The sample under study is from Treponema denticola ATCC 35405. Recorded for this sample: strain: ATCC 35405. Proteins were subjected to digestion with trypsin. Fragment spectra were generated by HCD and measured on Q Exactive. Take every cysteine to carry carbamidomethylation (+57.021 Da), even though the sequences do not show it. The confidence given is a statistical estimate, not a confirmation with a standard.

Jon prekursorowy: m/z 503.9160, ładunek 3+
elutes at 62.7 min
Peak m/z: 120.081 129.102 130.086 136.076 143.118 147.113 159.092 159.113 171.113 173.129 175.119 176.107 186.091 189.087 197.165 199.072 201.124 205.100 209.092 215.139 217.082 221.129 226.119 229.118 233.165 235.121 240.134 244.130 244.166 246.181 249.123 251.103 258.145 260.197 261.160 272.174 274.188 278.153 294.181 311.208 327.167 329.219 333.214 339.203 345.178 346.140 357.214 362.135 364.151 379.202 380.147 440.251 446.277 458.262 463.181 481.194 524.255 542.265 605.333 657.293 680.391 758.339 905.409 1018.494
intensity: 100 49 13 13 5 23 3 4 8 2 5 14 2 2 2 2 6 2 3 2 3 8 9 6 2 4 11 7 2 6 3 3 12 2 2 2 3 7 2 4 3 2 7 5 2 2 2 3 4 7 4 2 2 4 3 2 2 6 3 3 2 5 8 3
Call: FTDKIFTDYTMK - very high, 99%
PTMs: none
Molecular formula: C70H104N14O21S
Precursor mass error: +2.7 ppm
Intensity explained: 67%
Cleavages seen: 10 of 11
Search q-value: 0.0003
Protein: HD domain protein (TDE_1256, Q73N99)
Residues: 106-117
Precursor neutral mass: 1508.726 Da
Order taken from the database: F1-T2
Marked peaks: y1 at 147.113, y2 at 278.153, y3 at 379.202, y4 at 542.265, y5 at 657.293, y6 at 758.339, y7 at 905.409, y8 at 1018.494, b2 at 249.123, b3 at 364.151, b5 at 605.333, y1-H2O at 129.102, y1-NH3 at 130.086, y4-H2O at 524.255, b3-H2O at 346.140, a2 at 221.129, TD-CO internal at 189.087, TD-H2O internal at 199.072, TD internal at 217.082, IF-CO internal at 233.165, DK internal at 244.130, IF internal at 261.160, TDK-H2O internal at 327.167, TDK internal at 345.178, DKI internal at 357.214, TDY-H2O internal at 362.135, TDY internal at 380.147, TDKI internal at 458.262, TDYT internal at 481.194, Imm-F at 120.081, Imm-Y at 136.076